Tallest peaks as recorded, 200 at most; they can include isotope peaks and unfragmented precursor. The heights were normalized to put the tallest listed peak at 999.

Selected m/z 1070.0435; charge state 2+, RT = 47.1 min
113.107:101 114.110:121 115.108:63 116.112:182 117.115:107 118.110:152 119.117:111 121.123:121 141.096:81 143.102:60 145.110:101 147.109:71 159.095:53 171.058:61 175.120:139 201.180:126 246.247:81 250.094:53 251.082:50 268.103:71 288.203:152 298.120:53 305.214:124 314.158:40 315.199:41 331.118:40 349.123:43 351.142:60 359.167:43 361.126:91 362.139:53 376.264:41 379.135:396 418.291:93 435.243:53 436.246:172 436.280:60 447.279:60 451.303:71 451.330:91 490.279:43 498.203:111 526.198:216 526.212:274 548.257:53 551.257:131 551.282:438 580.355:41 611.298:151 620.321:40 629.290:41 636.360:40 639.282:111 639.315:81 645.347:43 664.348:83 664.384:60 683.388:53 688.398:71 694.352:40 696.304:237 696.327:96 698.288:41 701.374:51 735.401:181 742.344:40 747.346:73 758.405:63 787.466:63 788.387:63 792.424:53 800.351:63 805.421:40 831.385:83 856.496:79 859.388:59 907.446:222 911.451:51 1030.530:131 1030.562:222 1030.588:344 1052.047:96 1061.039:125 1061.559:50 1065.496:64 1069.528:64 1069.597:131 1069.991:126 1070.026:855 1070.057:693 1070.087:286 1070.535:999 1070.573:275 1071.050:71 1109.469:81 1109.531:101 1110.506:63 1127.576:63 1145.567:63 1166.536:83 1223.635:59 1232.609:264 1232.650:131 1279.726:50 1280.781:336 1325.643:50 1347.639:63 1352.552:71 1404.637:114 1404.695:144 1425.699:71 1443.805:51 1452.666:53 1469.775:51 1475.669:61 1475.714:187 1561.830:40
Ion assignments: {"175.120": "y1", "288.203": "y2", "688.398": "y6", "787.466": "y7", "1030.562": "y9", "1232.609": "y11", "1347.639": "y12", "1404.695": "y13", "1475.714": "y14", "436.246": "b1", "551.282": "b2", "735.401": "b4", "792.424": "b5", "907.446": "b6", "1166.536": "b9", "1127.576": "y10-18", "636.360": "a3", "1061.039": "p-18^2", "305.214": "whole tag", "113.107": "reporter ion", "114.110": "reporter ion", "115.108": "reporter ion", "116.112": "reporter ion", "117.115": "reporter ion", "118.110": "reporter ion", "119.117": "reporter ion", "121.123": "reporter ion"}
Sequences that fit:
#1 [iTRAQ8plex]-MDLAGDSDGWVSLAELR (prob. 90%)
Monoisotopic mass: 2138.0621 Da
Intensity explained: 27%
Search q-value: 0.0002
From protein: Reticulocalbin-3 (Rcn3, Q8BH97)
Location: 87-103
Species: Mus musculus
Measured neutral mass: 2138.072 Da

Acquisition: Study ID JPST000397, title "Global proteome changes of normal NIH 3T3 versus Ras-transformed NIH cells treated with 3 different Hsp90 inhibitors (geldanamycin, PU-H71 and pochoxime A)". Sampled organism(s): Mus musculus. Sample conditions: material: cultured fibroblast cells; time: 24 h treatment; medium: DMEM with 10% fetal bovine serum; mixed in run: normal NIH-3T3 and Ras-transformed NIH-3T3 cells treated with vehicle (DMSO), geldanamycin, PU-H71 or pochoxime A. The proteins were cleaved with trypsin. Instrument | TripleTOF 5600.